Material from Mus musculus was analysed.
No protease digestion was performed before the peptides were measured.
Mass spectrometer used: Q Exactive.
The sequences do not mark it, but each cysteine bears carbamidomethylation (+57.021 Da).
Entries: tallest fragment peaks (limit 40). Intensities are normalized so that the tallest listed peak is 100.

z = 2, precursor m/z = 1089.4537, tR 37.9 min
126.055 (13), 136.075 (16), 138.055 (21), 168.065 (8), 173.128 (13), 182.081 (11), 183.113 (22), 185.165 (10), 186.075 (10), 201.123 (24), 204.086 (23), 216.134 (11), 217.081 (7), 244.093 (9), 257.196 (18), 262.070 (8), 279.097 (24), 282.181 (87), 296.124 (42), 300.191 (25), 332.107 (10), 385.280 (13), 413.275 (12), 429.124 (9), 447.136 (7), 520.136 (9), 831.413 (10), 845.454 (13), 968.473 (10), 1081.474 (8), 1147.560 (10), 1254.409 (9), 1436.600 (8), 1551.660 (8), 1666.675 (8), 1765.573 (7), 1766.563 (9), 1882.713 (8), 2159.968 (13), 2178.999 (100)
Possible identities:
  VTVISKGCSSQCEDDSENY, near certain, 99%
Modifications: only the fixed ones
Formula: C86H136N24O38S2
Monoisotopic mass: 2176.8889 Da
Intensity explained: 53%
Bond coverage: 7 of 18
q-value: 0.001
Source protein: Prostate stem cell antigen (Psca, P57096)
Protein positions: 59-77
Protein's organism: Mus musculus
Neutral mass: 2176.893 Da
Order not shown by the fragments: V1-T2, S5-C8, S9-D14, D15-E17
Marked peaks: 182.081 (y1), 296.124 (y2), 201.123 (b2), 300.191 (b3), 413.275 (b4), 845.454 (b8), 1551.660 (b14), 279.097 (y2-NH3), 183.113 (b2-H2O), 282.181 (b3-H2O), 173.128 (a2), 385.280 (a4), 216.134 (SK internal), 217.081 (SE internal), 244.093 (EN internal), 332.107 (DSE internal), 447.136 (EDDS internal), 520.136 (CEDD internal), 136.075 (imm. Y)